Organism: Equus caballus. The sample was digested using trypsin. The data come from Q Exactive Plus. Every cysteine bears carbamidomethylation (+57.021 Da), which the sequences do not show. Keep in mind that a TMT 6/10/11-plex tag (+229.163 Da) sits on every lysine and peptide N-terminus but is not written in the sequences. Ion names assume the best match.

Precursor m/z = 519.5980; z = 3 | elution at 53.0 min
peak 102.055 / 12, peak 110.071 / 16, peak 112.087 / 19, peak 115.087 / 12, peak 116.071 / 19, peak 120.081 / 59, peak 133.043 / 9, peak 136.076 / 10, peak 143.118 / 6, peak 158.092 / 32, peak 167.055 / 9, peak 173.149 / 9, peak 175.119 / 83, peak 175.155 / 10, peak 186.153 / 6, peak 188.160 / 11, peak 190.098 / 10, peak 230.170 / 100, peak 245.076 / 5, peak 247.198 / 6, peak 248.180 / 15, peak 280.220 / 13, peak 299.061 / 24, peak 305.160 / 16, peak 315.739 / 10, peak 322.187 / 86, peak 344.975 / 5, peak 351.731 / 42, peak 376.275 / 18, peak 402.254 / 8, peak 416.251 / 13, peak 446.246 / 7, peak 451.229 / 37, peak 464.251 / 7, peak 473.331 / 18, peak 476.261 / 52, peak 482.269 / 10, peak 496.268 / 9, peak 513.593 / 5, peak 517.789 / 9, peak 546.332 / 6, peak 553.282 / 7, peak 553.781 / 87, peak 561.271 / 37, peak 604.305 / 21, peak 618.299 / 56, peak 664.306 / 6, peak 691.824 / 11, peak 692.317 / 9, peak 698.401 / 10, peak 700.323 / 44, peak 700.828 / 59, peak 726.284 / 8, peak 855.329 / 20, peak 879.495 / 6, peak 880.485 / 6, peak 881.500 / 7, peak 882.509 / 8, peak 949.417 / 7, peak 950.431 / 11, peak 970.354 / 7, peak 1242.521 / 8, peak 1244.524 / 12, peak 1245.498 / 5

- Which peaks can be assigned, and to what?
  y1 (175.119), y2 (322.187), y3 (451.229), y5 (726.284), y6 (855.329), y7 (970.354), b2^2 (351.731), b3^2 (416.251), b4^2 (496.268), b5^2 (553.781), b6^2 (618.299), y1-NH3 (158.092), y2-NH3 (305.160), precursor-H2O^3 (513.593), int(DE) (245.076), immonium E (102.055), immonium R-NH3 (112.087), immonium F (120.081), immonium C(cam) (133.043), tag ion (230.170)

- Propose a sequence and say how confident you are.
  KDECDEFR
ID confidence: very strong, 99%
Alternative assignments: -

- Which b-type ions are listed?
  b2, b3, b4, b5 and b6.

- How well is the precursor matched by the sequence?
  Since the calculated m/z is 519.5975, the error works out to +1.0 ppm.